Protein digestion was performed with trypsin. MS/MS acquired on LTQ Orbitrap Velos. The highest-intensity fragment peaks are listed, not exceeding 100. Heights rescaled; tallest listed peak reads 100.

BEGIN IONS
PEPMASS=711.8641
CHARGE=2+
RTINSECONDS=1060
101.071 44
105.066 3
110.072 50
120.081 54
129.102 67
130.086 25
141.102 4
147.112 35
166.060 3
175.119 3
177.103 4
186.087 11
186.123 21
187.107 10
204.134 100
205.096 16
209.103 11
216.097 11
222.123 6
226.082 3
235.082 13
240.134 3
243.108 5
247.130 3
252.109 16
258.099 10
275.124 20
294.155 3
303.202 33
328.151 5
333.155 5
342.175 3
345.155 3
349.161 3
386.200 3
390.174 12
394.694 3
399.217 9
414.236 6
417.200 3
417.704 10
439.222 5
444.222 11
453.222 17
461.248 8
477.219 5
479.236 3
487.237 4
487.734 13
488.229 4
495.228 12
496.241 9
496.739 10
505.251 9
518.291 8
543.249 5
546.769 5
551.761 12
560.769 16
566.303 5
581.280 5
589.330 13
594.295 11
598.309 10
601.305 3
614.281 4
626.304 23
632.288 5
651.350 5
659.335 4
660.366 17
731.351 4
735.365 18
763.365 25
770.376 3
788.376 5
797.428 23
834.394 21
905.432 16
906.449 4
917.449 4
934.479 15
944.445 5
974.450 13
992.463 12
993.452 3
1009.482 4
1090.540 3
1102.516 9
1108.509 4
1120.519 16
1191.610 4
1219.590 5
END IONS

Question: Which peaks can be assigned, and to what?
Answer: 147.11 = y_1 +K, 204.13 = y_2 +G, 303.20 = y_3 +V, 518.29 = y_5 +SQ, 589.33 = y_6 +A, 660.37 = y_7 +A, 797.43 = y_8 +H, 399.22 = y_8++, 934.48 = y_9 +H, 205.10 = b_2 +FG, 333.16 = b_3 +Q, 390.17 = b_4 +G, 626.30 = b_6 +VH, 763.37 = b_7 +H, 834.39 = b_8 +A, 417.70 = b_8++, 905.43 = b_9 +A, 453.22 = b_9++, 992.46 = b_10 +S, 496.74 = b_10++, 1120.52 = b_11 +Q, 560.77 = b_11++, 1219.59 = b_12 +V, 129.10 = y_1-H2O, 130.09 = y_1-NH3, 186.12 = y_2-H2O, 187.11 = y_2-NH3, 414.24 = y_4-NH3, 917.45 = y_9-NH3, 444.22 = b_9-H2O++, 974.45 = b_10-H2O, 487.73 = b_10-H2O++, 488.23 = b_10-NH3++, 1102.52 = b_11-H2O, 551.76 = b_11-H2O++, 601.31 = b_12-H2O++, 177.10 = a_2, 598.31 = a_6, 735.37 = a_7, 186.09 = int GQ, 209.10 = int HA, 216.10 = int SQ, 243.11 = int GQG, 247.13 = int HH-CO, 275.12 = int HH, 294.16 = int GVH, 342.18 = int GQGV, 386.20 = int ASQV, 417.20 = int HHAA, 101.07 = Q immonium, 110.07 = H immonium, 120.08 = F immonium

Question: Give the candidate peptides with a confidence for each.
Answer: FGQGVHHAASQVGK, probability 0.99

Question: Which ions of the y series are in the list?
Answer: y1, y2, y3, y5, y6, y7, y8 and y9.

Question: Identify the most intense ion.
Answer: The peak at m/z 204.134 is assigned to y_2, which represents the last 2 residues (GK), charge 1+.

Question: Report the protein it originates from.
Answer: Suprabasin (SBSN, Q6UWP8), residues 386 to 399.

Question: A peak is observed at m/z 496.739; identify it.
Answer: m/z 496.739, ion b_10++, the first 10 residues (FGQGVHHAAS), charge 2+.